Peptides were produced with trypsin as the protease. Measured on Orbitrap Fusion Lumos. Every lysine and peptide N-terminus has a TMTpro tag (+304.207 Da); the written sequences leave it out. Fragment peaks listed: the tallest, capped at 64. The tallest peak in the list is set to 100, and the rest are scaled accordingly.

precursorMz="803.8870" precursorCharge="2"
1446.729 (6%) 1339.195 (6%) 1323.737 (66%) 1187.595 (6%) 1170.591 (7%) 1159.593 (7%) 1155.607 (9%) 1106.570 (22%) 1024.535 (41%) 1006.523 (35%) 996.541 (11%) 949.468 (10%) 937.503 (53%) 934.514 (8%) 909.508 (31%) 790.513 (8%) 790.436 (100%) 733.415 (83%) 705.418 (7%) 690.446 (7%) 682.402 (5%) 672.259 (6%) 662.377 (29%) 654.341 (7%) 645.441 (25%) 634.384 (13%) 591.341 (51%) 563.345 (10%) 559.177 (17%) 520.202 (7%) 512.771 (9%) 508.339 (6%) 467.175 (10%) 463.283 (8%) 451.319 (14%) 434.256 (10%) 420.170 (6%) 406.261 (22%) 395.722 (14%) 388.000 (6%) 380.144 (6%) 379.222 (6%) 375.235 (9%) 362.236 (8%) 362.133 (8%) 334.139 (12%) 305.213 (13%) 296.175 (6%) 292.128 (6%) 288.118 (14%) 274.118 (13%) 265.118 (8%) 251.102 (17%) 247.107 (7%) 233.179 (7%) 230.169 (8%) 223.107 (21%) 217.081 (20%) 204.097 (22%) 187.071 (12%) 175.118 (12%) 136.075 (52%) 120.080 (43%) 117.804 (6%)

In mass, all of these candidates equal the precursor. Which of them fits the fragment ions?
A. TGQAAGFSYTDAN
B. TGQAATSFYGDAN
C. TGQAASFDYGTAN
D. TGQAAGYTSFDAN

Option A.

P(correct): 0.99
What each peak is:
120.080: imm. F
136.075: imm. Y
187.071: y2-NH3
204.097: y2
217.081: internal-TD
223.107: internal-SY-CO
247.107: internal-YT-H2O
251.102: internal-SY
265.118: internal-YT
274.118: internal-GFS-H2O
288.118: internal-TDA
292.128: internal-GFS
305.213: tag ion
362.133: internal-YTD-H2O
380.144: internal-YTD
406.261: b1
420.170: y4
463.283: b2
467.175: internal-SYTD
563.345: a3
591.341: b3
634.384: a4
662.377: b4
705.418: a5
733.415: b5
790.436: b6
909.508: a7
937.503: b7
996.541: a8
1006.523: b8-H2O
1024.535: b8
1187.595: b9